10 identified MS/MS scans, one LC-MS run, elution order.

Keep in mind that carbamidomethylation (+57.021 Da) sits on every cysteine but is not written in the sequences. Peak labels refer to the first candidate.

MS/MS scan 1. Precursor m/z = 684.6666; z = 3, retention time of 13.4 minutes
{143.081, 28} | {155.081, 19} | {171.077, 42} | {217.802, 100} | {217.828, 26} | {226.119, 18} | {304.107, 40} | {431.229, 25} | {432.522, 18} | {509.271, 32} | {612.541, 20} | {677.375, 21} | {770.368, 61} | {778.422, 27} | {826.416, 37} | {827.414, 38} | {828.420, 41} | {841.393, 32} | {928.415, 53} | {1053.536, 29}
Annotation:
b9-H2O++	431.229
b7	677.375
b8	778.422
y9	841.393
b11	1053.536
Likeliest peptide: RPPSAPATTSSASASSSTSSSK
ID confidence: 0.90
Monoisotopic mass: 2050.9767 Da | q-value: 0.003

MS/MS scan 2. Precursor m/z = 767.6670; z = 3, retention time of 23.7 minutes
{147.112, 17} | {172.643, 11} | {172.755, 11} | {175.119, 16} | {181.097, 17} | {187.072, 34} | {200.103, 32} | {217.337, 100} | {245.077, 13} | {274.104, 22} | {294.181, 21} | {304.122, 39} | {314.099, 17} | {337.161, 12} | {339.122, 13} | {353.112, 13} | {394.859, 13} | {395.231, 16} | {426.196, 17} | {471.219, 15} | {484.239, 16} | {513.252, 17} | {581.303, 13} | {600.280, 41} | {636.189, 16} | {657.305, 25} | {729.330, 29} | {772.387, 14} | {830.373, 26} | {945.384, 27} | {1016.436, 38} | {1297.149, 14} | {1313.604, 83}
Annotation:
y1	175.119
GE internal	187.072
AQ internal	200.103
b2	245.077
SGE internal	274.104
b3-H2O	314.099
PTVAD internal	484.239
y5	513.252
y6	600.280
y13++	657.305
y7	729.330
y8	830.373
y10	1016.436
y13	1313.604
Likeliest peptide: EDSGEGDAQVPTVADTESGGHSR
ID confidence: 0.90
Monoisotopic mass: 2299.9789 Da | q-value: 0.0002 | Organism: Bos taurus

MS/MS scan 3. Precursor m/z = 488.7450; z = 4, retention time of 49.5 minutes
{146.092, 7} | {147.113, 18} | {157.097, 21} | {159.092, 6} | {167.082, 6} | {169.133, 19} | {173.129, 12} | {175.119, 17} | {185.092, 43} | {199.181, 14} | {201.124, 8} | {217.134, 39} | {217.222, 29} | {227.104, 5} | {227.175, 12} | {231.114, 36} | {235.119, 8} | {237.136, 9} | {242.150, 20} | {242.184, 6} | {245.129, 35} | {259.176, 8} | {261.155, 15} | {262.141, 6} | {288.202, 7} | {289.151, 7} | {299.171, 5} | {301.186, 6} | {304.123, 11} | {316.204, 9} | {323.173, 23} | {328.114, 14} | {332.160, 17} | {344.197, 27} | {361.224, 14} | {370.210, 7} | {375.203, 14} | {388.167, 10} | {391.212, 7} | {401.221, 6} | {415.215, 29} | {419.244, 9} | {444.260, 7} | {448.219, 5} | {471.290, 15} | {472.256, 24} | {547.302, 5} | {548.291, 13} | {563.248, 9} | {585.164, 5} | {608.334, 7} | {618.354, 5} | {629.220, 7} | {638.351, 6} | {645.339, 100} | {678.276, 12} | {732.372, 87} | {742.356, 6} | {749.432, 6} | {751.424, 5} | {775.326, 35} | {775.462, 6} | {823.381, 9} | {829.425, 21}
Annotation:
y1	147.113
imm W	159.092
b2	242.184
y2	262.141
y6++	388.167
y3	448.219
y4	563.248
y5	678.276
y6	775.326
Likeliest peptide: IKPHLMSQELPDDWDK
ID confidence: 0.90
Monoisotopic mass: 1950.9509 Da | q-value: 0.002 | Organism: Bos taurus
Probable co-eluting peptide: FPSPEMIR, charge 2, m/z 488.75; its peaks: y1 175.119, b2 245.129, y2 288.202, b3 332.160, y3 419.244, y5 645.339, y6 732.372, y7 829.425

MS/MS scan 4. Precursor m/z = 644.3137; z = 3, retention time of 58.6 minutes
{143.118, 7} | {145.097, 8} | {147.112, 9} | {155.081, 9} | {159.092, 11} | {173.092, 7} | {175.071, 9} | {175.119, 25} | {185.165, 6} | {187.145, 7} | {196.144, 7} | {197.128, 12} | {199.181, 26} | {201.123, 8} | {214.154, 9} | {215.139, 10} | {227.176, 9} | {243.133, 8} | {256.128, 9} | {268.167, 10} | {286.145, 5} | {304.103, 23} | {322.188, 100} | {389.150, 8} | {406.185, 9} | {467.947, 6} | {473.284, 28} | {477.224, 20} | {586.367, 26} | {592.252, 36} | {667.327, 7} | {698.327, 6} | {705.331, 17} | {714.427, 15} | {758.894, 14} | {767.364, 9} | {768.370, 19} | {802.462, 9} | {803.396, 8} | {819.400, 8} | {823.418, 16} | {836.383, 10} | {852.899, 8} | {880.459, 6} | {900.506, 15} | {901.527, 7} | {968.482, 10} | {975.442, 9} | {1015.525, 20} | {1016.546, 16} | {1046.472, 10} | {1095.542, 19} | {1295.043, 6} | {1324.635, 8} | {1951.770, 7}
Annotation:
imm W	159.092
y1	175.119
a2	199.181
b2	227.176
y3	406.185
y4	477.224
y5	592.252
y6	705.331
y7	836.383
y14++	852.899
b9	1095.542
Likeliest peptide: LIGRPWNEEMLDAACR
ID confidence: 0.90
Monoisotopic mass: 1929.9189 Da | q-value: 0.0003

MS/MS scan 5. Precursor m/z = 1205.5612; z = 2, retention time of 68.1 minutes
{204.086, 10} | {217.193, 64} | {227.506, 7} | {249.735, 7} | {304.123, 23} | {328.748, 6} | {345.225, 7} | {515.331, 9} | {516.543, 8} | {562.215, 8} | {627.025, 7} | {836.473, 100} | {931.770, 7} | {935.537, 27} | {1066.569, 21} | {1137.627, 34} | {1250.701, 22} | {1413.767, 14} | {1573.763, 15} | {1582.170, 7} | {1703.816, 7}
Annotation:
y3	345.225
y5	515.331
b5-H2O	562.215
y8	836.473
y9	935.537
y10	1066.569
y11	1137.627
y12	1250.701
y13	1413.767
Likeliest peptide: SVDDYQECYLAMVPSHAVVAR
ID confidence: 0.90
Monoisotopic mass: 2409.1093 Da | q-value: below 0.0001 | Organism: Bos taurus

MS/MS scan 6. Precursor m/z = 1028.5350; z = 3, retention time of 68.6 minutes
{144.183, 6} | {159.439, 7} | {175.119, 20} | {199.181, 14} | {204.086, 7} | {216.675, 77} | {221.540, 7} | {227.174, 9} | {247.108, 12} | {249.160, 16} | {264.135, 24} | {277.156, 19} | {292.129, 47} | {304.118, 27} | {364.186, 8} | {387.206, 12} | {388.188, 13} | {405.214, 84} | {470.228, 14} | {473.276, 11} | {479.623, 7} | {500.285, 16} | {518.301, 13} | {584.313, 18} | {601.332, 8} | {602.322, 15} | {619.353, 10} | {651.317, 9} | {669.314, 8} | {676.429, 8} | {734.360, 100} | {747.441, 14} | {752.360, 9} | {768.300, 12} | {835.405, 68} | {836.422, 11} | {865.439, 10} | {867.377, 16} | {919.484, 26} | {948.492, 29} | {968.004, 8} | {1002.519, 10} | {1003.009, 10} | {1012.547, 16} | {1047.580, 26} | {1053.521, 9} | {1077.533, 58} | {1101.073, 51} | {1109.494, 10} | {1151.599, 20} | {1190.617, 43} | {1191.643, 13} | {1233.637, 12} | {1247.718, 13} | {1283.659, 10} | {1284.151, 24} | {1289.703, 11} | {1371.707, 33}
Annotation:
y1	175.119
a2	264.135
b2	292.129
b3-H2O	387.206
b3-NH3	388.188
b3	405.214
b4-H2O	500.285
b4	518.301
b5-H2O	601.332
b5-NH3	602.322
b5	619.353
y7	747.441
b7-H2O	865.439
y9	919.484
y20++	1003.009
y10	1047.580
y22++	1101.073
y23++	1151.599
b11-NH3	1190.617
y25++	1283.659
y25++ M+1	1284.151
Likeliest peptide: QYLITYTPVAGGDTQEVTVKGDTASTVLR
ID confidence: 0.90
Monoisotopic mass: 3082.5823 Da | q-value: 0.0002 | Organism: Bos taurus

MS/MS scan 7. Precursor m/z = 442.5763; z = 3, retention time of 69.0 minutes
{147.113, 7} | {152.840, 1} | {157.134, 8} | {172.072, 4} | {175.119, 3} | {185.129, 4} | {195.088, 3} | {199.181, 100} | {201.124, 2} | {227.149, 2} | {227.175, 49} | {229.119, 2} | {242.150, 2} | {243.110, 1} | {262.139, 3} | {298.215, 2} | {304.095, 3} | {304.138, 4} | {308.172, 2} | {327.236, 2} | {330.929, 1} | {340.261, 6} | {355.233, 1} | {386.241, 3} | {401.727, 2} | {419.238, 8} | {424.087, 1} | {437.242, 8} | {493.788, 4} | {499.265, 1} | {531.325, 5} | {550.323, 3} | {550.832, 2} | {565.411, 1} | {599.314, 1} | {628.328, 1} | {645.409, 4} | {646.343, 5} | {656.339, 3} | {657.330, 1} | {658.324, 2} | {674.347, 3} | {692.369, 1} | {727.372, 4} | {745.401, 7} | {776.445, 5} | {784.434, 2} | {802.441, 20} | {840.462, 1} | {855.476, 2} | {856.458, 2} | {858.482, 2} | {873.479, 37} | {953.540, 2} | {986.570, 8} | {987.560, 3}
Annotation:
b3	172.072
y1	175.119
b4	243.110
y3	419.238
y5	645.409
y6	776.445
Likeliest peptide: GGGAIGHMLLPFR
ID confidence: 0.90
Monoisotopic mass: 1324.7074 Da | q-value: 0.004 | Organism: Bos taurus
Probable co-eluting peptide: LLLLAGVDRLDK, charge 3, m/z 442.61; its peaks: y1 147.113, b2 227.175, y2 262.139, b3 340.261, y4 531.325, y7 802.441, y8 873.479, y9 986.570

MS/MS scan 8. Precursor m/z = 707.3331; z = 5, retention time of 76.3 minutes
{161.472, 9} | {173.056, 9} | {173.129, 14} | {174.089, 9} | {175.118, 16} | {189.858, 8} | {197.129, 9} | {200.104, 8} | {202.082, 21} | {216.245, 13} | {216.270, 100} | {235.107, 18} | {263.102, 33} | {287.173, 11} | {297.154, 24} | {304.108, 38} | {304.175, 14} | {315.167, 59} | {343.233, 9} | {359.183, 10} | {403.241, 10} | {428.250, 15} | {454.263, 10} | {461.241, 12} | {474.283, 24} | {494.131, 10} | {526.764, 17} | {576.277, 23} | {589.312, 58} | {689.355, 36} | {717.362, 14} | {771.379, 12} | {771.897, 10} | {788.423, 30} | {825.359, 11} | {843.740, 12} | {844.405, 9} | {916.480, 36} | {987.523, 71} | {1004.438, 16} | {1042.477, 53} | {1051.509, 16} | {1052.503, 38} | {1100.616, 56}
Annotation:
y1	175.118
b2	304.175
b6++	359.183
b3	403.241
b4	474.283
b5	589.312
b6	717.362
y21+++	843.740
b9	1004.438
y8	1042.477
Likeliest peptide: FRVADQDGDSMATREELTAFLHPEEFPHMR
ID confidence: 0.90
Monoisotopic mass: 3531.6300 Da | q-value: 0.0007 | Organism: Bos taurus
Probable co-eluting peptide: NSILAQVLDQSAR, charge 2, m/z 707.89; its peaks: b2 202.082, b3 315.167, b4 428.250, y6 689.355, y7 788.423, y8 916.480, y9 987.523

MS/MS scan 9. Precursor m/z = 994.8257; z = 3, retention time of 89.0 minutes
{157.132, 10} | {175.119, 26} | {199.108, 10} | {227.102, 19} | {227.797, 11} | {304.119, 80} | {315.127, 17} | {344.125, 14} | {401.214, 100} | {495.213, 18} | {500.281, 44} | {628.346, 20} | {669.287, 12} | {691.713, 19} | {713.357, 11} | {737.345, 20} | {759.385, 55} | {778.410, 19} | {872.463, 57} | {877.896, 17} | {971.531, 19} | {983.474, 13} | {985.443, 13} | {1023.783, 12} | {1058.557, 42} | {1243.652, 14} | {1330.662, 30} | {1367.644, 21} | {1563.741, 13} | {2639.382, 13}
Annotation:
y1	175.119
PE-CO internal	199.108
PE internal	227.102
EQG internal	315.127
y3	401.214
y4	500.281
y5	628.346
y6	759.385
b8	778.410
y7	872.463
y8	971.531
y9	1058.557
y11	1243.652
y12	1330.662
b13	1367.644
Likeliest peptide: VAPPNADLEQGFQEGVSNASVIMQVPER
ID confidence: 0.90
Monoisotopic mass: 2981.4553 Da | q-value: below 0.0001

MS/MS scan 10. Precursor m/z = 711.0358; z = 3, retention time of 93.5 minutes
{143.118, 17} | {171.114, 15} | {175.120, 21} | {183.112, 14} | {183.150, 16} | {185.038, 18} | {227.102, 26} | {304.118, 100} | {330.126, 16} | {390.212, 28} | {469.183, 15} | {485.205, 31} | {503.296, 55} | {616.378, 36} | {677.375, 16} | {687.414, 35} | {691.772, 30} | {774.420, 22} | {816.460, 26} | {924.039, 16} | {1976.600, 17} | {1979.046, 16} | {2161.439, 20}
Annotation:
y1	175.120
y3	390.212
y4	503.296
y5	616.378
y6	687.414
y7	816.460
Likeliest peptide: INSVSSGLAEEDLEAILQSR
ID confidence: 0.90
Monoisotopic mass: 2130.0804 Da | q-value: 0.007

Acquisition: Derived from Bos taurus. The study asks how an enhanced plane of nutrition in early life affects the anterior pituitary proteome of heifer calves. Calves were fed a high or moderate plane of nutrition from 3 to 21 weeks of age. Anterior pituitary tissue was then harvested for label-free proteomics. Sample details: material: anterior pituitary; time: 21 weeks of age. Digestion enzyme: trypsin. Mass spectrometer Q Exactive HF, fragmentation HCD.